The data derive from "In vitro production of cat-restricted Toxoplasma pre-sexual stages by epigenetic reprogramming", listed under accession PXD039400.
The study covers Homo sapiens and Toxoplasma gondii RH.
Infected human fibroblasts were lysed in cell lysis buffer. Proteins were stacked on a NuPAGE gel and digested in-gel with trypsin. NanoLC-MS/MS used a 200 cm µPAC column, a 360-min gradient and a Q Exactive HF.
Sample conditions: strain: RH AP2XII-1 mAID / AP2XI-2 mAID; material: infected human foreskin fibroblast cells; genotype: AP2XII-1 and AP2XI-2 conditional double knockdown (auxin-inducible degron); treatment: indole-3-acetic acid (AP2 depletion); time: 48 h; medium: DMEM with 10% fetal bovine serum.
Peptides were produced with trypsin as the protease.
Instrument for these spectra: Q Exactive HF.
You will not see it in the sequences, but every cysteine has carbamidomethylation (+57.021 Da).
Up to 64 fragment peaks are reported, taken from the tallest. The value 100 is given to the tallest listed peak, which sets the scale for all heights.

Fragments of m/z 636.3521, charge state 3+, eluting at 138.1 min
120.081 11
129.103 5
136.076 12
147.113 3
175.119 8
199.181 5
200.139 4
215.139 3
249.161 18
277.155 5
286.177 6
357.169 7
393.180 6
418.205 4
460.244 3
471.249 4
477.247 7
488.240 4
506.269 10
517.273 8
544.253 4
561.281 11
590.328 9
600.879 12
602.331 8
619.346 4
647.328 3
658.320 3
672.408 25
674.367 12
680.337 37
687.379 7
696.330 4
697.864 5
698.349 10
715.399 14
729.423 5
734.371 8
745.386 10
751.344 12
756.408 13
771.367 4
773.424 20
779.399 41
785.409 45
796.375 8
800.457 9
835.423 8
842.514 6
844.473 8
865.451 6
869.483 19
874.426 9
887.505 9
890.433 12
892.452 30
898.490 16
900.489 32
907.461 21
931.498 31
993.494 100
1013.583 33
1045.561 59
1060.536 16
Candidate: IPLHEPVTLQVYVENR, probability 99%
Molecular formula: C87H139N23O25 | Calculated mass: 1906.0312 Da | Precursor mass error: +1.7 ppm | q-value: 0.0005 | Taxon: Toxoplasma gondii
Labelled peaks: 136.076 = Imm-Y, 175.119 = y1, 418.205 = y3, 477.247 = int(PLHE), 517.273 = y4, 590.328 = b5, 602.331 = y10-NH3^2, 680.337 = y5, 687.379 = b6, 779.399 = y6, 869.483 = b8-H2O, 887.505 = b8, 890.433 = y7-NH3, 907.461 = y7
Probable co-eluting peptide: YITGTDILDMK (2+, m/z 635.33): 147.113 = y1, 277.155 = b2, 393.180 = y3, 619.346 = y5, 734.371 = y6, 835.423 = y7, 993.494 = y9